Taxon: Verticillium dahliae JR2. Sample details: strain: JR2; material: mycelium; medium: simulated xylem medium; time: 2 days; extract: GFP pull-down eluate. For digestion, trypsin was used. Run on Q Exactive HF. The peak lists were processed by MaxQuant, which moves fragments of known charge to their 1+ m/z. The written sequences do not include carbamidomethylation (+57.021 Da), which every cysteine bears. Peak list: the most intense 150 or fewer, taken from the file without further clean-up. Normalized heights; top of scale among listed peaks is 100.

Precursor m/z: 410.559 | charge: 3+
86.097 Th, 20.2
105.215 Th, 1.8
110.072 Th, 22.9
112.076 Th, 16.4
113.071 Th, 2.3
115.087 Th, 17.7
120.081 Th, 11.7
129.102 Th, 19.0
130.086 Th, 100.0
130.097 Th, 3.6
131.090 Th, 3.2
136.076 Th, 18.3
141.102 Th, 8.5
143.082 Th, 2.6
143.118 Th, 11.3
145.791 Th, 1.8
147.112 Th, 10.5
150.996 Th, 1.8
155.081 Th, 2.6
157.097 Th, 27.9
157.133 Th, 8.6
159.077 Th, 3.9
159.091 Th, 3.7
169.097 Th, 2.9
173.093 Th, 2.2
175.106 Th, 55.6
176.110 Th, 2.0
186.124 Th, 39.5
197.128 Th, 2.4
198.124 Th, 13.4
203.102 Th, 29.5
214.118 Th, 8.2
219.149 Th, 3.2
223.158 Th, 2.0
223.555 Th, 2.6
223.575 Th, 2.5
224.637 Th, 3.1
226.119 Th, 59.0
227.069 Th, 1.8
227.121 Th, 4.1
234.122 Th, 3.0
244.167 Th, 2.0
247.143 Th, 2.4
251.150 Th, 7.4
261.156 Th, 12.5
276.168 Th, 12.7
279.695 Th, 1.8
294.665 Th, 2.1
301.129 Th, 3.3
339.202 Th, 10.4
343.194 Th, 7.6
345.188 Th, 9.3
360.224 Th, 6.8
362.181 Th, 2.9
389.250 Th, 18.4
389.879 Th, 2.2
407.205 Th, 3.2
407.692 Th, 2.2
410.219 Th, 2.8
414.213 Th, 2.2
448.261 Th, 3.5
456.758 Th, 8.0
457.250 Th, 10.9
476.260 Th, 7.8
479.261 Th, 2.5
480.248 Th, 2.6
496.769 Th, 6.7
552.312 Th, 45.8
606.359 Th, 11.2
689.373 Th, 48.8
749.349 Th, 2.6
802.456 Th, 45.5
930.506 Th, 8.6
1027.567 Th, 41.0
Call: TTPQLHYLTR (very strong)
Modified residues: none
Monoisotopic mass: 1228.6564 Da
Explained intensity: 60%
Backbone bonds with an ion: 7 of 9
Cleavage: one end was not made by the enzyme
Order taken from the database: T9-R10
What each peak is: 86.10 (Imm-L/I); 110.07 (Imm-H); 136.08 (Imm-Y); 175.11 (a2); 176.11 (a2 isotope); 186.12 (y3-H2O++); 198.12 (int. PQ-CO); 203.10 (b2); 226.12 (int. PQ); 227.12 (int. PQ isotope); 251.15 (int. LH); 276.17 (y2); 301.13 (int. HY); 339.20 (int. PQL); 343.19 (y8+++); 345.19 (y5++); 389.25 (y3); 414.21 (int. LHY); 456.76 (y7-H2O++); 457.25 (y7-NH3++); 476.26 (int. PQLH); 552.31 (y4); 689.37 (y5); 802.46 (y6); 930.51 (y7); 1027.57 (y8)